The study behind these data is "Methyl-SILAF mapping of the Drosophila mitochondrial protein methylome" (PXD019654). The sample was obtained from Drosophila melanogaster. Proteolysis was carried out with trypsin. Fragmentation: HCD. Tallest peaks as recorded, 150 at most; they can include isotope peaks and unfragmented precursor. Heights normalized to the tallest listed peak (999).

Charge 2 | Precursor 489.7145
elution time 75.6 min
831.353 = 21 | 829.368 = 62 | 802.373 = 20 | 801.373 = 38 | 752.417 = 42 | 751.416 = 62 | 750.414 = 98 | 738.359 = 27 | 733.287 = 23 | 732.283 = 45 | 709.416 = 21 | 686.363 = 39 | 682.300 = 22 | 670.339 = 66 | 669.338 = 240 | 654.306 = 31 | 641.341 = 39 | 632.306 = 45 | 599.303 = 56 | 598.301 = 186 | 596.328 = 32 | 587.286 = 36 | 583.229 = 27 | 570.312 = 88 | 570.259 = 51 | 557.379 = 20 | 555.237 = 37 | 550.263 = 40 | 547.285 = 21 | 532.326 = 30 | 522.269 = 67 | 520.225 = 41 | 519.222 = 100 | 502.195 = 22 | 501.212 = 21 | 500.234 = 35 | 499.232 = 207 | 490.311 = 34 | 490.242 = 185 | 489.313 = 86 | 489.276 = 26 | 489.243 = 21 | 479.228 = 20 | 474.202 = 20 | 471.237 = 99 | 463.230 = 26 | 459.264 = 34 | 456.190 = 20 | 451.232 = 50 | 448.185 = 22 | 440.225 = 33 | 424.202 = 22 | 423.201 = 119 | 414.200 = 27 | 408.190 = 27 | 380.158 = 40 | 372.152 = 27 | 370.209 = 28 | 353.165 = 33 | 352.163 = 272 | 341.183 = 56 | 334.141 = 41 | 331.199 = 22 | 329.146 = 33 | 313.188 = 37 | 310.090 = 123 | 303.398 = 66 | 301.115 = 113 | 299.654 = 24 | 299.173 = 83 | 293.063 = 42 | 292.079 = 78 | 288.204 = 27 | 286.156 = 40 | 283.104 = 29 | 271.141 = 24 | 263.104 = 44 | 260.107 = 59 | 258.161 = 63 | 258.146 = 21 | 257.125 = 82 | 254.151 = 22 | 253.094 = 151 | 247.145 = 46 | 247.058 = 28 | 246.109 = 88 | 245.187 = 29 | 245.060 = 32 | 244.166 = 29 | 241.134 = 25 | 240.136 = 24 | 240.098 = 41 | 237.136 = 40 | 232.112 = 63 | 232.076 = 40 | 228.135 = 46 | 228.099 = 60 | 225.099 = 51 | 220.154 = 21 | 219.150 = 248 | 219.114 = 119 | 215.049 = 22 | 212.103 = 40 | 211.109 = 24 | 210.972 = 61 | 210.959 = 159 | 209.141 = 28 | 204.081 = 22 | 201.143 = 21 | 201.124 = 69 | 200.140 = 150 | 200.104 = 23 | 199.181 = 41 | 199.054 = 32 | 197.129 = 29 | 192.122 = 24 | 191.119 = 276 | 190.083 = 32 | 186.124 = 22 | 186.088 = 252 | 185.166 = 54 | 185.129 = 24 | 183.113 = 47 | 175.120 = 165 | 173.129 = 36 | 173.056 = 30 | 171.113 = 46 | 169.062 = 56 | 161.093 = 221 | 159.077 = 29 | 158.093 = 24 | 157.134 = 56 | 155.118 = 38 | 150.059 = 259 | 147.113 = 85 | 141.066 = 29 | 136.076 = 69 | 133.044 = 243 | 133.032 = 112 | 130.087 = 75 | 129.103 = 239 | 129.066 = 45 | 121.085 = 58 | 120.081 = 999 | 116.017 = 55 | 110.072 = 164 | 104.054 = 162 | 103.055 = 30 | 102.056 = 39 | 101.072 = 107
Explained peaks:
- 104.05: Imm-M
- 110.07: Imm-H
- 120.08: Imm-F
- 121.09: Imm-F+i
- 133.04: Imm-C(cam)
- 150.06: y1
- 219.15: a2
- 220.15: a2+i
- 247.15: b2
- 292.08: y2-H2O
- 299.65: b5²⁺
- 310.09: y2
- 352.16: int(VDH)
- 353.17: int(VDH)+i
- 423.20: int(DHVA)
- 424.20: int(DHVA)+i
- 451.23: int(VDHV)
- 471.24: a4
- 499.23: b4
- 500.23: b4+i
- 598.30: b5
- 599.30: b5+i
- 641.34: a6
- 669.34: b6
- 670.34: b6+i
- 732.28: y6
- 733.29: y6+i
- 801.37: a7
- 802.37: a7+i
- 829.37: b7
- 831.35: y7
ID: FVDHVAC(cam)M
Certainty: strong, 95%
Elemental formula: C42H63N11O12S2
Theoretical neutral mass: 977.4099 Da
Specificity: one end was not made by the enzyme
Order taken from the database: D3-H4